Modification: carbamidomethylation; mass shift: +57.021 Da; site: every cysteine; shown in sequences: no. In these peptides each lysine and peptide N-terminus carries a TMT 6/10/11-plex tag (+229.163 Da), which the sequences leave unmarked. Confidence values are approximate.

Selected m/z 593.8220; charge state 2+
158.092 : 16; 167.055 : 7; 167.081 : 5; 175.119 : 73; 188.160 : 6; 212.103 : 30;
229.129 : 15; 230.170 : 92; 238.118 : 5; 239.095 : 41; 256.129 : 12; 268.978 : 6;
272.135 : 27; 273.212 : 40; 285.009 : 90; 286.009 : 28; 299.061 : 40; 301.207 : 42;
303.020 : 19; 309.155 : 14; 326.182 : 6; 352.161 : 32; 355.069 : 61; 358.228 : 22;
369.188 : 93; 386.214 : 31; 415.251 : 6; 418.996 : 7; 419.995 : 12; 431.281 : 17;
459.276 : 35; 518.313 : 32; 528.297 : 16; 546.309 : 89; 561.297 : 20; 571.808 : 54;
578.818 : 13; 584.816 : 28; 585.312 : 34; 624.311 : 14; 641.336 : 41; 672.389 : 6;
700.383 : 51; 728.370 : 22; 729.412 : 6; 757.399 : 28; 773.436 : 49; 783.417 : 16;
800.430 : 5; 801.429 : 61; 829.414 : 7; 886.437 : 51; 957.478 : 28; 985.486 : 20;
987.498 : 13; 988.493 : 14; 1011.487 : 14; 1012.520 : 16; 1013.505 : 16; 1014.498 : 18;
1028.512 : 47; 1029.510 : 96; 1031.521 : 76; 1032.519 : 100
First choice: AGTSPGTPNR, probability 0.99
Cleavages seen: 7 of 9; Taxon: Homo sapiens
Peak assignments:
158.09 → y1-NH3
175.12 → y1
212.10 → internal-PN
230.17 → intact tag
238.12 → internal-PGT-H2O
256.13 → internal-PGT
272.14 → y2-NH3
273.21 → a1
301.21 → b1
358.23 → b2
369.19 → y3-NH3
386.21 → y3
431.28 → a3
459.28 → b3
518.31 → a4
528.30 → b4-H2O
546.31 → b4
584.82 → parent-H2O++
585.31 → parent-NH3++
624.31 → y6-NH3
641.34 → y6
672.39 → a6
700.38 → b6
728.37 → y7
773.44 → a7
783.42 → b7-H2O
801.43 → b7
829.41 → y8
886.44 → y9
1012.52 → b9

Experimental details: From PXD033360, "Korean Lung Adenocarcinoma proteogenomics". Sample from Homo sapiens. Cryo-pulverized tissue lysed in 8 M urea, reduced, alkylated, LysC/trypsin digested, TMT 10-plex labelled, high-pH reversed-phase fractionated (24 fractions), nanoLC C18 50 cm, 180 min gradient, Q Exactive DDA HCD. Sample conditions: material: lung tissue; clinical group: never-smoker lung adenocarcinoma without EGFR or ALK alteration; extract: tryptic peptides, high-pH reversed-phase fraction, global proteome; fraction: 24. Digestion: trypsin. Instrument used: Q Exactive. Fragmentation used: HCD.